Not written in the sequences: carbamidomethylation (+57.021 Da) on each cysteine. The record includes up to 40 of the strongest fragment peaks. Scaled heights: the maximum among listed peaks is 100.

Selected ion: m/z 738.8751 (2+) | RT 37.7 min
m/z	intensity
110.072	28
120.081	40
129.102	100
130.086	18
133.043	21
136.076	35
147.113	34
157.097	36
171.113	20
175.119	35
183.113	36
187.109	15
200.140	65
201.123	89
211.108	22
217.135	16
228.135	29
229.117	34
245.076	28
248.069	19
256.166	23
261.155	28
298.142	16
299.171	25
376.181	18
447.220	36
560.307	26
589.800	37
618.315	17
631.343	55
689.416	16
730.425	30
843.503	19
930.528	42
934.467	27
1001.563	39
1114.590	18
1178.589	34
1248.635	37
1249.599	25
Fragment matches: y1 +K = 147.113 | y2 +N = 261.155 | y3 +D = 376.181 | y4 +A = 447.220 | y5 +L = 560.307 | y6 +A = 631.343 | y8 +LV = 843.503 | y9 +S = 930.528 | y10 +A = 1001.563 | y12 +SC = 1248.635 | b2 +EV = 229.117 | y1-H2O = 129.102 | y1-NH3 = 130.086 | b2-H2O = 211.108 | b3-H2O = 298.142 | a2 = 201.123 | internal ALA = 256.166 | imm. C(cam) = 133.043
ID: EVSCASLVALADNK, 99%
Chemical formula: C61H105N17O23S
Explained intensity: 51%
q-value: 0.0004
Species: Giardia duodenalis
Neutral mass: 1475.736 Da
Stretches of unproven order: E1-V2, S3-C4, L7-V8

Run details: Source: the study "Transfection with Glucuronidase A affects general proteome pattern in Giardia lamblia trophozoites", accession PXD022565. In terms of species, the sample is from Giardia duodenalis assemblage B. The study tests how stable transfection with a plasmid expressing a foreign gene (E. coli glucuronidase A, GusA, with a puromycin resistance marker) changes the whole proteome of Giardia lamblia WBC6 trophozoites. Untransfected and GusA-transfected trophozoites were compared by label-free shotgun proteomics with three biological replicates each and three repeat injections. Sample conditions: strain: WBC6; material: trophozoites; genotype: wild type (untransfected); medium: modified TYI-S-33. The proteins were cleaved with trypsin. Instrument and fragmentation method: Q Exactive HF, HCD.